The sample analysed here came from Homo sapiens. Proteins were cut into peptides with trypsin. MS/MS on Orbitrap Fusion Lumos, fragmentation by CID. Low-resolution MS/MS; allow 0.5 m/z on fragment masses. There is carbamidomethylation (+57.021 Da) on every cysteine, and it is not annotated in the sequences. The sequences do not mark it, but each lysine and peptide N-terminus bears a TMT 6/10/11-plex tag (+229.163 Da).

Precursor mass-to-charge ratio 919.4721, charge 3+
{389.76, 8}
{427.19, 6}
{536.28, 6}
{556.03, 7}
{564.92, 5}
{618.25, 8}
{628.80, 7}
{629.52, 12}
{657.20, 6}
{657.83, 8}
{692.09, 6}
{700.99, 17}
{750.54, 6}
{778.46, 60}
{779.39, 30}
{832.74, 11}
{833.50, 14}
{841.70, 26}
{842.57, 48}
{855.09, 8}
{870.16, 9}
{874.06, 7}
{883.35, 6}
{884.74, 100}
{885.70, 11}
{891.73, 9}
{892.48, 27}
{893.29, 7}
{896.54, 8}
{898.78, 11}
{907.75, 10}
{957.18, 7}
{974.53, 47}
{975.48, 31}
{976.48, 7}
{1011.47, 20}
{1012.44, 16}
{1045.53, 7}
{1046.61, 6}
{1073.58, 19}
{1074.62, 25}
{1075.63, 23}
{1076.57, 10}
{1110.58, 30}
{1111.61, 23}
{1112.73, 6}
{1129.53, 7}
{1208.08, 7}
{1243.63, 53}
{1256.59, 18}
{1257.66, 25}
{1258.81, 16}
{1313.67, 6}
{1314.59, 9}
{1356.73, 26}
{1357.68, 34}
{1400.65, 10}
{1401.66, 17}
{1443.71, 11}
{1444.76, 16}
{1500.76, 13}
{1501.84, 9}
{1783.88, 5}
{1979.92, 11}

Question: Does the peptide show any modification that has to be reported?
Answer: Modifications to report: none.

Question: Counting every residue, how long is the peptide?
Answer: Residue count: 24.

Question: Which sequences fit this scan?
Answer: IGAFYDDVFVSGPNAPVPQSGHPR
Reliability: 99%

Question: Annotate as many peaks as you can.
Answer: 389.76 (y7++); 536.28 (y5-NH3+); 618.25 (b4+); 628.80 (y12++); 657.83 (y13++); 692.09 (y14-H2O++); 700.99 (y14++); 750.54 (y15++); 778.46 (y7+); 779.39 (y7+ isotope); 896.54 (b6+); 974.53 (y9+); 975.48 (y9+ isotope); 1011.47 (b7+); 1012.44 (b7+ isotope); 1045.53 (y10+); 1046.61 (y10+ isotope); 1110.58 (b8+); 1111.61 (b8+ isotope); 1208.08 (y23++); 1256.59 (y12+); 1257.66 (b9+); 1258.81 (b9+ isotope); 1313.67 (y13+); 1356.73 (b10+); 1400.65 (y14+); 1443.71 (b11+); 1500.76 (b12+); 1501.84 (b12+ isotope)

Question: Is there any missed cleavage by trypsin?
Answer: No missed cleavages.

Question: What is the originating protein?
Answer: Zinc finger protein 40 (HIVEP1, P15822), residues 871 to 894.